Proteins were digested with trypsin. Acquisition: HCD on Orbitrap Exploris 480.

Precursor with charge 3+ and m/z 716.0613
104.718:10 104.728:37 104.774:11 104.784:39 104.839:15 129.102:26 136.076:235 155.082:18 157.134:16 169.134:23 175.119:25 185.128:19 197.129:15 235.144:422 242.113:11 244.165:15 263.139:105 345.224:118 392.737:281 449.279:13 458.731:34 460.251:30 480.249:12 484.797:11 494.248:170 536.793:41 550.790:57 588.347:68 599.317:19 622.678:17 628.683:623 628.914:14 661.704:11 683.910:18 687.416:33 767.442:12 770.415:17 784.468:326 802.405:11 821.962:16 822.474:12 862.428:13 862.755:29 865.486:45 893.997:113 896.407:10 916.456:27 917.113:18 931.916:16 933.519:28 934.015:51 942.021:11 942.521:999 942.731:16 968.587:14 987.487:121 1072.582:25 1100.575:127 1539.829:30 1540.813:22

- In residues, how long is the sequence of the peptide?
  19 residues in total.

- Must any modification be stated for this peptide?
  No modification to report.

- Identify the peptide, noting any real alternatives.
  YVPGSFERLEAIPVKDGLR (0.99)

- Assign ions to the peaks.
  imm(Y) at 136.076, PG internal at 155.082, AI-CO internal at 157.134, VP-CO internal at 169.134, y1 at 175.119, AI internal at 185.128, VP internal at 197.129, a2 at 235.144, PGS internal at 242.113, b2 at 263.139, y3 at 345.224, y7(2+) at 392.737, y8(2+) at 449.279, y4 at 460.251, y9(2+) at 484.797, y5 at 588.347, y17(3+) at 628.683, y18(3+) at 661.704, y12(2+) at 683.910, y6 at 687.416, y7-NH3 at 767.442, y7 at 784.468, y14(2+) at 821.962, y15(2+) at 865.486, y16(2+) at 893.997, y17-H2O(2+) at 933.519, y17-NH3(2+) at 934.015, y17(2+) at 942.521, y9 at 968.587, b14-H2O at 1540.813